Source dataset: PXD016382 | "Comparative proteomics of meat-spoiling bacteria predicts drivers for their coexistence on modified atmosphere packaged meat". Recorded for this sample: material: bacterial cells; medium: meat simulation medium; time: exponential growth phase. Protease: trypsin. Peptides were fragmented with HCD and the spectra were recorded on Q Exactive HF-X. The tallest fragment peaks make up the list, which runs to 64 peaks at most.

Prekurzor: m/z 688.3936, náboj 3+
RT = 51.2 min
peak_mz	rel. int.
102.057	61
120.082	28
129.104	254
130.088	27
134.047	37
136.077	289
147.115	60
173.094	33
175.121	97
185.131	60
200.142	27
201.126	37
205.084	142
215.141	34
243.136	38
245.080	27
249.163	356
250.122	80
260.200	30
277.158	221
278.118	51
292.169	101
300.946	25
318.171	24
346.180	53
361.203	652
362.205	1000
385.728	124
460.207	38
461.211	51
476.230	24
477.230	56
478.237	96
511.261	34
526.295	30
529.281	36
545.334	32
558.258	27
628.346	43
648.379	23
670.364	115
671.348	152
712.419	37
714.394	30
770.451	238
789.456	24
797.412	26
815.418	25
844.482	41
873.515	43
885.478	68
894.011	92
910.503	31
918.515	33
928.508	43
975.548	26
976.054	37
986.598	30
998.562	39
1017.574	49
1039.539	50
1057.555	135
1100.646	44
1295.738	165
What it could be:
1. IYVTYKPSILDPQGEVIK | 0.99
PTMs: none
Monoisotopic mass: 2062.1350 Da
Mass error: +11.6 ppm
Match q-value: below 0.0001
Assigned peaks:
| m/z | ion |
|---|---|
| 249.163 | a2 |
| 136.077 | immonium Y |
| 129.104 | y1-H2O |
| 770.451 | y7 |
| 277.158 | b2 |
| 1295.738 | y12 |
| 385.728 | y7++ |
| 894.011 | y16++ |
| 885.478 | y8 |
| 102.057 | immonium E |
| 147.115 | y1 |
| 844.482 | y15++ |
| 998.562 | y9 |
| 712.419 | y13++ |
| 976.054 | y17++ iso1 |
| 511.261 | internal PQGEV |
| 545.334 | y5 |
| 526.295 | internal PSILD |
| 260.200 | y2 |
| 130.088 | y1-NH3 |
| 975.548 | y17++ |